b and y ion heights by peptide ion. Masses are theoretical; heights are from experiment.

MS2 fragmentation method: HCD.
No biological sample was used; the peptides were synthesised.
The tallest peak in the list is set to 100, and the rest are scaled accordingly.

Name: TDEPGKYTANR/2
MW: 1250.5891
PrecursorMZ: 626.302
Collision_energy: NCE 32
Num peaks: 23
175.119 5 y1
217.082 34 b2
289.162 2 y2
346.124 11 b3
360.199 5 y3
376.706 6 y6(2+)
405.217 7 y7(2+)
443.177 1 b4
453.743 100 y8(2+)
461.247 17 y4
518.265 11 y9(2+)
575.778 6 y10(2+)
624.310 40 y5
628.294 1 b6
752.405 7 y6
791.357 2 b7
809.426 20 y7
892.405 1 b8
906.479 55 y8
963.442 1 b9
1035.522 5 y9
1077.485 1 b10
1150.549 1 y10

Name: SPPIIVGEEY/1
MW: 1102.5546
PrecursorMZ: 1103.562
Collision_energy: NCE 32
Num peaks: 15
182.081 3 y1
185.092 40 b2
282.145 75 b3
311.124 4 y2
395.229 100 b4
497.188 2 y4
508.313 88 b5
596.256 5 y5
607.381 33 b6
664.403 7 b7
709.340 4 y6
793.445 9 b8
919.477 3 y8
922.488 4 b9
1016.530 12 y9

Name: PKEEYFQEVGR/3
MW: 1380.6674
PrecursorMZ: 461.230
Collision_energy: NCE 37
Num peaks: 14
166.108 1 y3(2+)
175.119 40 y1
226.155 24 b2
232.140 52 y2
324.155 3 b5(2+)
331.209 88 y3
355.198 15 b3
460.251 100 y4
484.240 13 b4
588.310 62 y5
647.304 15 b5
735.378 8 y6
794.372 7 b6
898.442 2 y7

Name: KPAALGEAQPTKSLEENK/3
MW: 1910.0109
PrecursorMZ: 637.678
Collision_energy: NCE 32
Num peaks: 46
131.081 1 y2(2+)
147.113 22 y1
226.155 20 b2
261.156 50 y2
297.192 9 b3
334.192 6 b7(2+)
368.229 13 b4
369.711 10 b8(2+)
390.198 16 y3
424.230 8 y7(2+)
433.740 5 b9(2+)
474.753 3 y8(2+)
481.313 21 b5
519.241 13 y4
523.280 70 y9(2+)
532.790 1 b11(2+)
538.335 9 b6
587.309 5 y10(2+)
596.838 2 b12(2+)
622.828 14 y11(2+)
632.325 56 y5
640.354 8 b13(2+)
667.377 51 b7
687.349 3 y12(2+)
696.896 4 b14(2+)
715.860 34 y13(2+)
719.357 45 y6
738.414 59 b8
761.417 6 b15(2+)
772.402 26 y14(2+)
807.920 30 y15(2+)
825.938 10 b16(2+)
843.439 41 y16(2+)
847.452 25 y7
866.473 53 b9
882.960 12 b17(2+)
891.965 89 y17(2+)
948.500 14 y8
1045.552 100 y9
1064.573 10 b11
1173.611 2 y10
1192.668 2 b12
1244.648 8 y11
1373.691 2 y12
1430.712 8 y13
1543.796 1 y14